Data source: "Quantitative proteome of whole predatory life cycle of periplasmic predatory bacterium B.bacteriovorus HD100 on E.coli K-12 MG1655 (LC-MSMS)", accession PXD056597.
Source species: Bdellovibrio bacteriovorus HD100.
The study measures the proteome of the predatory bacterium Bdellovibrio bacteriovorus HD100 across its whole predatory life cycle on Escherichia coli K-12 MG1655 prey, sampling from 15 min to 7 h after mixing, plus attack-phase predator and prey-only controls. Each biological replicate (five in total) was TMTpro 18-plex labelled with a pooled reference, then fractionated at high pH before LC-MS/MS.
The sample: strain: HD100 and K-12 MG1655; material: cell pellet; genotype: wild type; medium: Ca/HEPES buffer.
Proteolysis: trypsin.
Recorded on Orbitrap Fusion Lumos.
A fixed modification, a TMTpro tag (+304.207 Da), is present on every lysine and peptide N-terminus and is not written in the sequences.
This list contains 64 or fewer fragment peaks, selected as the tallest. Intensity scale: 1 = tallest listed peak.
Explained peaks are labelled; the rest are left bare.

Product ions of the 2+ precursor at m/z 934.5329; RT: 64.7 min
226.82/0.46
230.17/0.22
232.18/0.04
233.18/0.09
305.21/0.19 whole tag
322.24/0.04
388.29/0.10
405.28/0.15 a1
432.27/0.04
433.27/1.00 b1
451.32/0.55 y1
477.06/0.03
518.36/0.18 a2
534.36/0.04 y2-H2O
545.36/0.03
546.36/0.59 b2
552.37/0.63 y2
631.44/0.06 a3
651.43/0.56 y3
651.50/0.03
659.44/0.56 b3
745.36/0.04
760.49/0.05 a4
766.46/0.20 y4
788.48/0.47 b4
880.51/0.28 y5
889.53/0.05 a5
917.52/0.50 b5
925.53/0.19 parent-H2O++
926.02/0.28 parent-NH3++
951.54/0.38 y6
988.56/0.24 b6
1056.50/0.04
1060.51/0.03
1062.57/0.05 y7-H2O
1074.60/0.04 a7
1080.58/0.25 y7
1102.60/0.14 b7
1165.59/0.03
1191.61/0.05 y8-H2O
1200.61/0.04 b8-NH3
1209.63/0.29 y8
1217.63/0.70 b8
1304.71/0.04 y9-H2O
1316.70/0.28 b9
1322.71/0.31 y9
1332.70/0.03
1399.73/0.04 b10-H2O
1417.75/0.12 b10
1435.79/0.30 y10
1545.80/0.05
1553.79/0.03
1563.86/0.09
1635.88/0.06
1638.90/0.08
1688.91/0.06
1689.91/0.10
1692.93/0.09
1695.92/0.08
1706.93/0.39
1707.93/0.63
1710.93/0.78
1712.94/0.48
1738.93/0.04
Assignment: QILEEANDVTK
Probability correct: 0.99
Next best: none
Modifications: only the fixed ones
Calculated mass: 1867.0548 Da
Precursor error: -1.9 ppm
Bonds covered: 10 of 10
Protein match: ATP synthase subunit b (atpF, Q6MGM3)
Precursor neutral mass: 1867.051 Da
Stretches of unproven order: none